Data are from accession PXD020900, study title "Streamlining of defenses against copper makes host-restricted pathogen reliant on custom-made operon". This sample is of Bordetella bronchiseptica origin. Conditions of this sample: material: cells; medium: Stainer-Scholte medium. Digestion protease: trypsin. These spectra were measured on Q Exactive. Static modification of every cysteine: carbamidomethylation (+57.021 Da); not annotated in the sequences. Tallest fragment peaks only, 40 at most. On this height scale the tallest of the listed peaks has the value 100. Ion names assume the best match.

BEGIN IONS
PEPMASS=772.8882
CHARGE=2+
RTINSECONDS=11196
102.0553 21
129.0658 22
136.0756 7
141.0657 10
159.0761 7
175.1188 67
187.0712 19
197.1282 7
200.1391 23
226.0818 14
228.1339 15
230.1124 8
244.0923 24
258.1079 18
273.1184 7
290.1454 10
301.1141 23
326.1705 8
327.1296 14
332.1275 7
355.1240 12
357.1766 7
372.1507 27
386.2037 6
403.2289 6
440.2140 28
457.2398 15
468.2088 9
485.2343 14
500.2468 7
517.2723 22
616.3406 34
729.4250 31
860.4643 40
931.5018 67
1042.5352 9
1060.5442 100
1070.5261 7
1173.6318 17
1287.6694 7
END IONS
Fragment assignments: {"175.12": "y1", "290.15": "y2", "403.23": "y3", "517.27": "y4", "616.34": "y5", "729.43": "y6", "860.46": "y7", "931.50": "y8", "1060.54": "y9", "1173.63": "y10", "1287.67": "y11", "129.07": "b2", "258.11": "b3", "372.15": "b4", "485.23": "b5", "273.12": "y2-17", "386.20": "y3-17", "500.25": "y4-17", "1042.54": "y9-18", "355.12": "b4-17", "468.21": "b5-17", "230.11": "a3", "457.24": "a5", "159.08": "int. GE-28", "187.07": "int. GE", "200.14": "int. NI-28", "226.08": "int. EN-18", "228.13": "int. NI", "244.09": "int. EN", "301.11": "int. GEN", "332.13": "int. EAM", "357.18": "int. ENI", "102.06": "imm(E)"}
Proposed peptide: AGENIEAMIVNIDR, confident, 99%
Theoretical neutral mass: 1543.7664 Da
Precursor mass error: -3.0 ppm
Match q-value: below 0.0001
Protein: 30S ribosomal protein S1 (rpsA, A0ABR4RBB5)
Location: 507-520
Organism: Bordetella bronchiseptica
Order not shown by the fragments: A1-G2